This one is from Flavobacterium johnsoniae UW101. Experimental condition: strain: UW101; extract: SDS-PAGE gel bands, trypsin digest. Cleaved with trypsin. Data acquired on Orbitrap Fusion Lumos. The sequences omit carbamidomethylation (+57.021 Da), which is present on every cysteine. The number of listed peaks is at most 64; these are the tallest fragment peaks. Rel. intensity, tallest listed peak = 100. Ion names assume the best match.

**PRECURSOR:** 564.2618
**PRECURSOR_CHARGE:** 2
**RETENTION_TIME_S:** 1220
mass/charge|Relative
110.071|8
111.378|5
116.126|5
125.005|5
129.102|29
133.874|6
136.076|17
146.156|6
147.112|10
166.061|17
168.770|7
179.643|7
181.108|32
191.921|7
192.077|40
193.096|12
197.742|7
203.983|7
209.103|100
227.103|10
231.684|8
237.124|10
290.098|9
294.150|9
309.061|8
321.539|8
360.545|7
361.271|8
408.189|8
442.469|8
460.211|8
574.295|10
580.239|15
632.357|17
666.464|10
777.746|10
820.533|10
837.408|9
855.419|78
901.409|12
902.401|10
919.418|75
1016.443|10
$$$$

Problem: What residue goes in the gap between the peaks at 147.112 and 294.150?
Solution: Here the gap is 147.038, a match for methionine (M) with oxidation with its residue mass of 147.035.

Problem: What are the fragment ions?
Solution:
ion	m/z
immonium H	110.071
y(1)-H2O	129.102
y(1)	147.112
a(2)	181.108
b(2)	209.103
int. PE	227.103
y(2)	294.150
y(3)	408.189
y(8)^2	460.211
y(5)	580.239
y(8)-CH4SO	855.419
y(8)-H2O	901.409
y(8)	919.418

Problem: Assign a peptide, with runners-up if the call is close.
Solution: AHPELGDNM[+15.9949]K
Assignment confidence: 99%

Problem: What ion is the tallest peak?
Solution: m/z 209.103 corresponds to b(2), i.e. the first 2 residues (AH), charge 1+.

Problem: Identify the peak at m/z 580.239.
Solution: m/z 580.239 is identified as y(5), representing the last 5 residues (GDNMK), charge 1+.

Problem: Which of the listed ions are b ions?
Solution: b2.

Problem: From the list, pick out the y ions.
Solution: y1, y2, y3, y5 and y8.